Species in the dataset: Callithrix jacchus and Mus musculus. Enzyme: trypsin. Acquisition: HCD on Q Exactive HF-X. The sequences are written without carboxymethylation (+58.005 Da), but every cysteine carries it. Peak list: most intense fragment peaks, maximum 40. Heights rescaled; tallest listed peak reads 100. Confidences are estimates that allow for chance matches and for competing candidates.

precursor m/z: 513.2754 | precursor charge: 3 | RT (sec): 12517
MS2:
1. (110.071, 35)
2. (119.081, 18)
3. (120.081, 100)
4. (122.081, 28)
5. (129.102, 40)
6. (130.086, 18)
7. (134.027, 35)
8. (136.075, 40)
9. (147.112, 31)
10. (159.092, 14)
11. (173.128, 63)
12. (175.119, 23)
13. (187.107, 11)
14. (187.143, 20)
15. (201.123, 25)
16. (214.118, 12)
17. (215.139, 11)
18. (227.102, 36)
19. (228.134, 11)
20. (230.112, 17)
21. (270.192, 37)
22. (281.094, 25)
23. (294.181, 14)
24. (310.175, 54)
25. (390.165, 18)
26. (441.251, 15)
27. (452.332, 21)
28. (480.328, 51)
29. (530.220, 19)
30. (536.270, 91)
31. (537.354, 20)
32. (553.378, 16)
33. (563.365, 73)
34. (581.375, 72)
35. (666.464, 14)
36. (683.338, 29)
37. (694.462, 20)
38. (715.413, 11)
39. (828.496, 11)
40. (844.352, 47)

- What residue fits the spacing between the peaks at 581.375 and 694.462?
  The distance between the peaks is 113.087, which fits the residue mass of leucine or isoleucine (L/I), 113.084.

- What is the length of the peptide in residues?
  The peptide is 12 residues long.

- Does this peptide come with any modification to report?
  None.

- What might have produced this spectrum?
  RIPLTICFPEYK, confident, 99%

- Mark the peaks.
  120.081: imm F
536.270: y4
563.365: b5-H2O
581.375: b5
310.175: y2
480.328: b4
844.352: y6
136.075: imm Y
129.102: y1-H2O
270.192: b2
227.102: int(PE)
147.112: y1
683.338: y5
175.119: b3-H2O^2+
452.332: a4
694.462: b6
187.143: int(LT-CO)
130.086: y1-NH3
390.165: int(PEY)
553.378: a5
666.464: a6
215.139: int(LT)

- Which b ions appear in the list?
  b2, b4, b5 and b6.